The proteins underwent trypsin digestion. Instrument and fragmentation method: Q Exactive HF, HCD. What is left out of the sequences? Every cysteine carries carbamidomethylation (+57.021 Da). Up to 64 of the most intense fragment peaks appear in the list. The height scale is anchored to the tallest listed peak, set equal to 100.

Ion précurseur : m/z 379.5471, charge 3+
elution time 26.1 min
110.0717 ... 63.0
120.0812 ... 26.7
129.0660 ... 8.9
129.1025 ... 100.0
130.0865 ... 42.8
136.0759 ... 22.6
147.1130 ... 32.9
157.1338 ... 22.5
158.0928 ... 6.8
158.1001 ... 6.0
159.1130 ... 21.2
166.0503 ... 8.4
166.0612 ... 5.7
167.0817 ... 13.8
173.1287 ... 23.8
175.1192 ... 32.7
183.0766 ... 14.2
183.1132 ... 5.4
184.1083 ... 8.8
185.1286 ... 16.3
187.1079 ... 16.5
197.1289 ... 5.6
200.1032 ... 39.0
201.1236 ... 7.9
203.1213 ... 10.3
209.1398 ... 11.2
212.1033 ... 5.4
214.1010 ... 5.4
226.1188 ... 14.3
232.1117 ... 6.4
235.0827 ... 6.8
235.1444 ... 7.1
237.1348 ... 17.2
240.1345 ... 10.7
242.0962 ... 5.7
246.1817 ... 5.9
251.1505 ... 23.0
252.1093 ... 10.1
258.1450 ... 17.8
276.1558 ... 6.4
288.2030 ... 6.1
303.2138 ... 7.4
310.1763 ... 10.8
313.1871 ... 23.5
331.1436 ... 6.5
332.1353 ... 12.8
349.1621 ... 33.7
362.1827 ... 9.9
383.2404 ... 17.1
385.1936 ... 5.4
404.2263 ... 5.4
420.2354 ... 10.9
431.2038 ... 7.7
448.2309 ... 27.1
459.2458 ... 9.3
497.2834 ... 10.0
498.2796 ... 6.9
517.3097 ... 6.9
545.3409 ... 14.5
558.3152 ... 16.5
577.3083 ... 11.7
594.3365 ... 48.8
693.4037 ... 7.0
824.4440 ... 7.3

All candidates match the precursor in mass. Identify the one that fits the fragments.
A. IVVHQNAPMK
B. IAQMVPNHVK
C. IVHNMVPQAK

(B)
b and y ions matched to peaks: 1 for A, 9 for B and 1 for C.

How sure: near certain, 99%
Annotation: 110.0717 -> imm. H, 129.1025 -> y1-H2O, 130.0865 -> y1-NH3, 147.1130 -> y1, 157.1338 -> a2, 185.1286 -> b2, 246.1817 -> y2, 313.1871 -> b3, 331.1436 -> int. AQM, 349.1621 -> int. PNH, 383.2404 -> y3, 448.2309 -> int. VPNH, 497.2834 -> y4, 577.3083 -> y5-NH3, 594.3365 -> y5, 693.4037 -> y6, 824.4440 -> y7